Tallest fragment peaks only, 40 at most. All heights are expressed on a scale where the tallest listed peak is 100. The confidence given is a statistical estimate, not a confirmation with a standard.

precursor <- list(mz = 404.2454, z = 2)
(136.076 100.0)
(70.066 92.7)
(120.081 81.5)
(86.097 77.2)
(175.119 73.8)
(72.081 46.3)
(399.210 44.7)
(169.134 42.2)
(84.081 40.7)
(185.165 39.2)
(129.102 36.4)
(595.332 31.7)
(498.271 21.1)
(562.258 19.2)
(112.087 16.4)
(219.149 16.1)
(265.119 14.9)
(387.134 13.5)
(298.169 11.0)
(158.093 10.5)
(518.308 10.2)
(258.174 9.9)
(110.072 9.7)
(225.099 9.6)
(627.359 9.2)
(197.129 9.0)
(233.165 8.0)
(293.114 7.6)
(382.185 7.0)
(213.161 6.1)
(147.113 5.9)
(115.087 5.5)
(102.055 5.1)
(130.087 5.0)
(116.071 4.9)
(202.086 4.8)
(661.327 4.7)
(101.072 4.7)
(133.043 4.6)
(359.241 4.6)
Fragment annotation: y1 +R = 175.119 | y3 +SH = 399.210 | y5 +PV = 595.332 | y5^2+ = 298.169 | b2 +LV = 213.161 | y1-17 = 158.093 | y3-17 = 382.185 | a2 = 185.165 | int. VP-28 = 169.134 | int. VP = 197.129 | int. SH = 225.099 | immonium P = 70.066 | immonium V = 72.081 | immonium L/I = 86.097 | immonium H = 110.072 | immonium R-17 = 112.087
Proposed peptides:
#1 LVPVSHR: 90%
Modified residues: none
Chemical formula: C36H62N12O9
Calculated mass: 806.4763 Da
Precursor mass error: -0.0 ppm
Share of listed intensity explained: 55%
Cleavages seen: 3 of 6
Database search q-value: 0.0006
Protein: Glutamate decarboxylase (GAD1, Q04792)
Protein's organism: Saccharomyces cerevisiae

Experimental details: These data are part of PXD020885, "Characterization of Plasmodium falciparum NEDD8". The sample was sourced from Saccharomyces cerevisiae. Recorded for this sample: strain: BY4741; material: anti-HA immunoprecipitate of cell lysate; genotype: rub1 deletion expressing HA-tagged P. falciparum NEDD8; treatment: anti-HA immunoprecipitation; medium: YPD; extract: in-gel tryptic digest. The protease used was trypsin. Recorded with HCD fragmentation (instrument: Q Exactive HF).